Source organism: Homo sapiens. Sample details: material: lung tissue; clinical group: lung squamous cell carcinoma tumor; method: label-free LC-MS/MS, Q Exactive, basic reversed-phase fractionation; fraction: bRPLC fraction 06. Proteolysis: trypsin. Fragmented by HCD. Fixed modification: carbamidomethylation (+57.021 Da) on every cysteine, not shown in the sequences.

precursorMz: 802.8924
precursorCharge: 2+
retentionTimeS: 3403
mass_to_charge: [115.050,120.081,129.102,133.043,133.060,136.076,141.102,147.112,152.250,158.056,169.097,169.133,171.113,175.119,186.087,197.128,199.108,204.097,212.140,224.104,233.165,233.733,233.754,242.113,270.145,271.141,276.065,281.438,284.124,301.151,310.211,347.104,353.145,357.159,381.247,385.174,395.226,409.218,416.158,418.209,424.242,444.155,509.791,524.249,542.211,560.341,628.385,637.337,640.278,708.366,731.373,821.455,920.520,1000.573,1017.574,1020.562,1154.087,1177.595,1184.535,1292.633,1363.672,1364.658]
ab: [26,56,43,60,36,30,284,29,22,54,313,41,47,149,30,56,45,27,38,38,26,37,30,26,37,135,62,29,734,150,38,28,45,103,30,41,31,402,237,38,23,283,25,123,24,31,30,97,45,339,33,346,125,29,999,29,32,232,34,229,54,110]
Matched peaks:
mz,ion
175.119,y1 +R
409.218,y3 +SF
524.249,y4 +D
637.337,y5 +I
708.366,y6 +A
821.455,y7 +I
920.520,y8 +V
1017.574,y9 +P
1177.595,y10 +C
1292.633,y11 +D
1363.672,y12 +A
242.113,b2 +(carb)-TP
224.104,b2-H2O
141.102,int(PA-CO)
169.097,int(PA)
169.133,int(PV-CO)
197.128,int(PV)
276.065,int(DC)
284.124,int(PAD)
310.211,int(PVI)
347.104,int(ADC)
357.159,int(CPV)
381.247,int(PVIA)
444.155,int(PADC)
640.278,int(PADCPV)
120.081,immonium F
133.043,immonium C(cam)
Rank 1: (carb)-TPADCPVIAIDSFR, very strong
Formula: C69H109N19O23S
Intensity explained: 76%
Bonds covered: 11 of 13
Species: Homo sapiens
Neutral mass: 1603.770 Da
Order not fixed by the main ion series: T1-P2, S12-F13